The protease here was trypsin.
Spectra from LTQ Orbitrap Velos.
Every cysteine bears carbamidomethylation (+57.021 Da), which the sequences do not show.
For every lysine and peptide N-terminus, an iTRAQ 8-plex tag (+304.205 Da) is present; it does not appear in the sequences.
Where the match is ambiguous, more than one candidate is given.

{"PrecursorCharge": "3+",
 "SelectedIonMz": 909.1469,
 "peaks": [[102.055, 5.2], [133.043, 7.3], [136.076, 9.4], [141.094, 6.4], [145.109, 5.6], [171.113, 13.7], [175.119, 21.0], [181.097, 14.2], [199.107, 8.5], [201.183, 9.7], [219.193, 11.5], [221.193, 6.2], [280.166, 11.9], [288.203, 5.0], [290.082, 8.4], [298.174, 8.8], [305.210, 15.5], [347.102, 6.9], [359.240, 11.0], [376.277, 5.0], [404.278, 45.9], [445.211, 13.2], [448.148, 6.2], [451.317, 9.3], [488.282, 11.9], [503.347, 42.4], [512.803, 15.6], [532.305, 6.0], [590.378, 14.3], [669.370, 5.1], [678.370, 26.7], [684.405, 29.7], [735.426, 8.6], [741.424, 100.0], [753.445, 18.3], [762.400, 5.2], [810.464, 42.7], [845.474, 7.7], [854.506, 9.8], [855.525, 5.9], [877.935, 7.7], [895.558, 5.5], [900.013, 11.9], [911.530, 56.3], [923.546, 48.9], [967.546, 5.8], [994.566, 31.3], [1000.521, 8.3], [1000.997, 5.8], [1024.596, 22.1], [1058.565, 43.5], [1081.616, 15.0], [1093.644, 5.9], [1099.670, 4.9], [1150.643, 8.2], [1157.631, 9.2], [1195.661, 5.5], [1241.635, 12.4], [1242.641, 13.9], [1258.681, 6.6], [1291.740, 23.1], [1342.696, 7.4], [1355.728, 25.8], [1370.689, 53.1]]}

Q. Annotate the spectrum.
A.
m/z 175.12: y1 +R
m/z 288.20: y2 +I
m/z 359.24: y3 +A
m/z 488.28: y4 +E
m/z 684.41: y6 +PV
m/z 741.42: y7 +G
m/z 854.51: y8 +I
m/z 911.53: y9 +G
m/z 1058.57: y10 +M(ox)
m/z 1157.63: y11 +V
m/z 1258.68: y12 +T
m/z 1355.73: y13 +P
m/z 678.37: y13++
m/z 404.28: b1 +V
m/z 503.35: b2 +V
m/z 590.38: b3 +S
m/z 753.45: b4 +Y
m/z 810.46: b5 +G
m/z 923.55: b6 +I
m/z 1024.60: b7 +T
m/z 1081.62: b8 +G
m/z 1241.64: b9 +C
m/z 1370.69: b10 +E
m/z 994.57: y10-CH4SO
m/z 1291.74: y13-CH4SO
m/z 669.37: y13-H2O++
m/z 735.43: b4-H2O
m/z 895.56: a6
m/z 1342.70: a10
m/z 171.11: internal GI
m/z 181.10: internal PT-H2O
m/z 199.11: internal PT
m/z 280.17: internal PTV-H2O
m/z 290.08: internal CE
m/z 298.17: internal PTV
m/z 347.10: internal GCE
m/z 445.21: internal PTVM(ox)
m/z 448.15: internal TGCE
m/z 102.06: immonium E
m/z 133.04: immonium C(cam)
m/z 136.08: immonium Y
m/z 305.21: whole tag
m/z 1242.64: b9 isotope

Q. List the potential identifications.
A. {"VVSYGITGCEPTVM(ox)GIGPVEAIR": "99%"}

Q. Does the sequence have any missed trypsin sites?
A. Zero.

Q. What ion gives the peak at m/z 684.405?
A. The signal at m/z 684.405 is annotated y6: the last 6 residues (PVEAIR), charge 1+.

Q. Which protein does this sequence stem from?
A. Acetyl-CoA C-acyltransferase (PTTT1_LOCUS10789, A0A8J9T852), residues 103 to 125.

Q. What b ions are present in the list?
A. b1, b2, b3, b4, b5, b6, b7, b8, b9 and b10.